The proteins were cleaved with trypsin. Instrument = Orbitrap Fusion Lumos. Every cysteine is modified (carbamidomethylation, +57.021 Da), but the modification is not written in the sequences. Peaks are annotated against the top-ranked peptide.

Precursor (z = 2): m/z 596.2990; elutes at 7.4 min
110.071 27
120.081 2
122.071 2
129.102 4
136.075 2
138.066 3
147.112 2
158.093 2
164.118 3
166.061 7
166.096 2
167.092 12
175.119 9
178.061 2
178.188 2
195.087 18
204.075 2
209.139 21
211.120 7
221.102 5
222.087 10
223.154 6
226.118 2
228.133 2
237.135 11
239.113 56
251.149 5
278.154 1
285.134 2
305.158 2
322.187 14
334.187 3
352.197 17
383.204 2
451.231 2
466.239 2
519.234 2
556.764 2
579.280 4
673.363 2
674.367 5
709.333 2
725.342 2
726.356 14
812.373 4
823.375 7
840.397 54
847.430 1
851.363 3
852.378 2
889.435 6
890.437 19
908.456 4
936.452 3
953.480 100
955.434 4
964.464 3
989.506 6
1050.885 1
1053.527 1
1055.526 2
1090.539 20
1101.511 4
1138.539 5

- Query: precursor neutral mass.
  Using (m/z − 1.00728) × 2, the mass is 1190.583 Da.

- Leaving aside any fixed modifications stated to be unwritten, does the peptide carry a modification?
  The answer is no.

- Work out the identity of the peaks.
  110.071: immonium H
120.081: immonium F
158.093: y1-NH3
175.119: y1
211.120: a2
221.102: b2-H2O
223.154: HL-CO internal
228.133: LN internal
239.113: b2
251.149: HL internal
305.158: y2-NH3
322.187: y2
334.187: b3-H2O
352.197: b3
451.231: y3
466.239: b4
709.333: y5-NH3
726.356: y5
823.375: y6-NH3
840.397: y6
936.452: y7-NH3
953.480: y7
1090.539: y8

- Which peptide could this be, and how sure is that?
  1) THLNFQEFR (almost certain, 99%)

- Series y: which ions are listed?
  y1, y2, y3, y5, y6, y7 and y8.

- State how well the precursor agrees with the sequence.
  m/z calculated: 596.2989. Resulting error: +0.2 ppm.

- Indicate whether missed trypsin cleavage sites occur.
  No.